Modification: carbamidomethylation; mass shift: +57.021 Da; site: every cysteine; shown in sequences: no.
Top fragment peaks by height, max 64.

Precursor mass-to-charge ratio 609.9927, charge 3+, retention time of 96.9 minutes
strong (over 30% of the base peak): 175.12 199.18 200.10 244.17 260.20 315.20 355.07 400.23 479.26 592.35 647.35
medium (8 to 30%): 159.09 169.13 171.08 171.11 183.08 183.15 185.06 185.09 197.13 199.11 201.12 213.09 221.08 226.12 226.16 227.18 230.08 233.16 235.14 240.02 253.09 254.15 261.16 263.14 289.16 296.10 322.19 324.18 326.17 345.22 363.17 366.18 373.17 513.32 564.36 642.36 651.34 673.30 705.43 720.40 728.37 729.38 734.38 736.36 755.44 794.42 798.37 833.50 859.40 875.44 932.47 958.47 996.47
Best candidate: AQYVLPDGTQLEIGPAR (prob. 0.90)
PTMs: none; Elemental formula: C81H130N22O26; Calculated mass: 1826.9527 Da; Mass error: +2.0 ppm; Explained intensity: 16%; Bond coverage: 7 of 16; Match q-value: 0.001; From protein: ARP1 actin-related protein 1-like protein A (732868, Q1HQC8); Observed mass: 1826.956 Da; Order not shown by the fragments: A1-Q2, V4-Q10, G14-A16
Annotated peaks: y1 = 175.12; b2-NH3 = 183.08; b2 = 200.10; b3 = 363.17; y4 = 400.23; y5 = 513.32; y6 = 642.36; y7 = 755.44

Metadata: The biological source of the sample is Bombyx mori. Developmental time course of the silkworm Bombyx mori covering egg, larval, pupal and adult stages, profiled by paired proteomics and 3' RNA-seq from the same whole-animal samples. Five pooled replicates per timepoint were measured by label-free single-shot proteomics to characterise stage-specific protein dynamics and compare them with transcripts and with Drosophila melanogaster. The digestion used trypsin. The instrument in this experiment was Orbitrap Exploris 480; ions were fragmented by HCD.